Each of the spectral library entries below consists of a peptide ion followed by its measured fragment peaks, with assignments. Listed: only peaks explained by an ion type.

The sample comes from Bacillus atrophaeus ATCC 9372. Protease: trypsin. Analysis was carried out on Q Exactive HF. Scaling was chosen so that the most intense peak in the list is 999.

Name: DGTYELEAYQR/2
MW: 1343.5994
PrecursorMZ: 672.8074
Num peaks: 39
112.086 20 Imm-R-17
136.075 552 Imm-Y
141.065 18 internal GT-18
145.060 34 a2
158.093 26 y1-17
159.076 21 internal GT
173.055 61 b2
175.119 217 y1
237.123 130 internal TY-28
246.108 119 a3
247.107 69 internal TY-18
256.092 252 b3-18
265.118 171 internal TY
274.103 422 b3
286.150 63 y2-17
293.113 196 internal YE
303.177 102 y2
314.171 17 internal LEA
376.148 67 internal TYE-18
394.159 33 internal TYE
406.194 40 internal YEL
419.155 125 b4-18
449.215 46 y3-17
451.180 20 internal GTYE
466.241 225 y3
492.207 20 internal EAYQ
537.276 543 y4
548.198 114 b5-18
566.206 65 b5
577.776 49 y9-18^2
648.308 51 y5-18
649.295 46 y5-17
661.278 36 b6-18
666.319 763 y5
762.383 34 y6-17
779.403 999 y6
890.434 133 y7-18
908.445 859 y7
1071.509 425 y8
Est. probability: 0.99